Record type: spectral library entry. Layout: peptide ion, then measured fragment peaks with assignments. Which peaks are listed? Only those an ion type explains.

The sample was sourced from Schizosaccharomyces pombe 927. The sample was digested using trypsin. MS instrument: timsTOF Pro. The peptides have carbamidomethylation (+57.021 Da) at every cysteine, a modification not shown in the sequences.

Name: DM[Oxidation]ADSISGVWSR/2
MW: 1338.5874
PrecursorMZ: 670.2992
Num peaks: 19
262.149 2 y_2
263.069 6 b_2
316.094 4 b_3-H2O
334.110 4 b_3
431.119 4 b_4-H2O
431.200 6 y_3-NH3
448.229 21 y_3
449.135 21 b_4
536.163 10 b_5
604.322 31 y_5
649.253 7 b_6
673.336 3 y_6-H2O
691.351 100 y_6
736.275 5 b_7
804.435 26 y_7
891.470 37 y_8
988.490 2 y_9-H2O
1006.497 31 y_9
1077.534 32 y_10
Conf.: very high

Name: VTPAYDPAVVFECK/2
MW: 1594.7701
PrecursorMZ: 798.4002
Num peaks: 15
307.143 6 y_2
418.177 5 y_3-H2O
436.184 9 y_3
447.186 100 internal PAYD
514.266 6 b_5-H2O
544.243 4 internal PAYDP
583.254 54 y_4
643.345 17 internal PAVVFE
682.320 27 y_5
698.335 93 y_12^2
781.395 10 y_6
949.485 32 y_8
1064.513 33 y_9
1227.575 8 y_10
1228.580 10 y_10 iso1
Conf.: high

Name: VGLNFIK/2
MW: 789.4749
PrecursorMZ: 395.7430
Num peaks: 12
234.124 12 internal NF-CO
260.196 14 y_2
262.119 7 internal NF
285.154 47 internal GLN
375.202 15 internal LNF
407.266 22 y_3
432.222 27 internal GLNF
504.284 19 y_4-NH3
521.308 33 y_4
531.296 2 b_5
634.393 20 y_5
691.414 100 y_6
Conf.: very high